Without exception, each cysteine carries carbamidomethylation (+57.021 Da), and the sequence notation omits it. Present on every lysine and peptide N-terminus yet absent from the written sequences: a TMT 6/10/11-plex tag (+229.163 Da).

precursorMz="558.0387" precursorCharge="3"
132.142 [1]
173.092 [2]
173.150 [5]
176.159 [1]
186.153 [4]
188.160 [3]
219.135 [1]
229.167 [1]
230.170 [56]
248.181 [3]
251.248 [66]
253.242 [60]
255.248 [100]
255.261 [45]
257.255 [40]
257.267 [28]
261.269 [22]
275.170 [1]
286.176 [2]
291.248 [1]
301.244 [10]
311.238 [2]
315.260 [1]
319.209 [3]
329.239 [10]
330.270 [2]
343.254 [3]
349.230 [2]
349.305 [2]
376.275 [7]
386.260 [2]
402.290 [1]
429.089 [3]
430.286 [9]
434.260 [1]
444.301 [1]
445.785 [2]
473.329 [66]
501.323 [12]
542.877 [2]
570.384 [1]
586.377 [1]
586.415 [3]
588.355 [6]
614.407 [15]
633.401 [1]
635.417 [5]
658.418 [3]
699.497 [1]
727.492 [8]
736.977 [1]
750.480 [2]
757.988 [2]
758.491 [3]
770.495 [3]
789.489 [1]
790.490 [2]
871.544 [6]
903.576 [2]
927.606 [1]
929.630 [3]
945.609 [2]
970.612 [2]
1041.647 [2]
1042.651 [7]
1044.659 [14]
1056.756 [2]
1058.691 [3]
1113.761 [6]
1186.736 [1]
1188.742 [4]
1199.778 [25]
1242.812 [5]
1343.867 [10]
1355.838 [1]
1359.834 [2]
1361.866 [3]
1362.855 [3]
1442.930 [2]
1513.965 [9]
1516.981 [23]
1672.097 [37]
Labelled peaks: 230.170 is tag ion | 286.176 is TAL internal | 301.244 is a1 | 329.239 is b1 | 376.275 is y1 | 402.290 is a2 | 430.286 is b2 | 473.329 is y2 | 501.323 is b3 | 542.877 is b6^2 | 586.377 is IKD internal | 586.415 is a4 | 588.355 is y3 | 614.407 is b4 | 699.497 is a5 | 727.492 is b5 | 927.606 is y4-H2O | 945.609 is y4 | 1058.691 is y5 | 1199.778 is b7 | 1242.812 is y7 | 1343.867 is y8 | 1672.097 is prec
ID: VTALIKDPK (0.99)
Monoisotopic mass: 1671.0903 Da | Share of listed intensity explained: 36% | Bond coverage: 8 of 8 | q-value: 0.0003 | Organism: Cyprinodon variegatus | Neutral mass: 1671.094 Da | Order taken from the database: none

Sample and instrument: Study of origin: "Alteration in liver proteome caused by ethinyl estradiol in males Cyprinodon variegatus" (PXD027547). Sample from Cyprinodon variegatus. Protein digestion was performed with trypsin. Mass spectrometer used: LTQ Orbitrap Elite.